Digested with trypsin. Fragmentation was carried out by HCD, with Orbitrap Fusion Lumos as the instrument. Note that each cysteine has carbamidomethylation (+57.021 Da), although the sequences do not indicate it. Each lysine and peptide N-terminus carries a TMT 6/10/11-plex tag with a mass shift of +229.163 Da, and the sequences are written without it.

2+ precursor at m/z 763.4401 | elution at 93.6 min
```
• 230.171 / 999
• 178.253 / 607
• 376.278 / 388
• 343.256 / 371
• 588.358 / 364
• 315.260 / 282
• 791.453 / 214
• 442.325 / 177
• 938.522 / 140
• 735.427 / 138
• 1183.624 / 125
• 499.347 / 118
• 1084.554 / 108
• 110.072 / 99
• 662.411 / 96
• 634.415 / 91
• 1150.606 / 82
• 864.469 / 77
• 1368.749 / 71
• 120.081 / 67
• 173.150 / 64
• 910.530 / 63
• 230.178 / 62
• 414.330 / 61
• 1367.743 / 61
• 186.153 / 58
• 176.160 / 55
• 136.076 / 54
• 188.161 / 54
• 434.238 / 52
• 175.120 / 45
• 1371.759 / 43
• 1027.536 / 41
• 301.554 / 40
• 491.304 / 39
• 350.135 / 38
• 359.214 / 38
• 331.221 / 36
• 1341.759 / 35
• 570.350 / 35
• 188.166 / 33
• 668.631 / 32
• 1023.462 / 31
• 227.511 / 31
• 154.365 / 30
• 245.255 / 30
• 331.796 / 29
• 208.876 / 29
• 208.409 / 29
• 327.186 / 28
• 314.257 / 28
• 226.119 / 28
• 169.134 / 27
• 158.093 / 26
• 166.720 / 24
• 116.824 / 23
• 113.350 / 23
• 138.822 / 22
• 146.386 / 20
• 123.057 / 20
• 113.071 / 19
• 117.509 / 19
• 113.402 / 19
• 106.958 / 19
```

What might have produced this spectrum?
IVGYEFPDK
Conf.: 99%

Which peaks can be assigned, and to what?
230.171: intact tag
376.278: y1
343.256: b1
588.358: y3
315.260: a1
791.453: b5
442.325: b2
938.522: b6
735.427: y4
1183.624: y8
499.347: b3
1084.554: y7
662.411: b4
634.415: a4
1150.606: b8
864.469: y5
120.081: Imm-F
910.530: a6
414.330: a2
136.076: Imm-Y
1027.536: y6
491.304: y2
350.135: int GYE
359.214: y4-18^2
570.350: y3-18

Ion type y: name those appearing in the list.
y1, y2, y3, y4, y5, y6, y7 and y8.

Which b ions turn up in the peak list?
b1, b2, b3, b4, b5, b6 and b8.

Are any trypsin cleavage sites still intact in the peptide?
None were missed.

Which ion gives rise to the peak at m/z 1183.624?
The m/z 1183.624 peak is y8, meaning the last 8 residues (VGYEFPDK), charge 1+.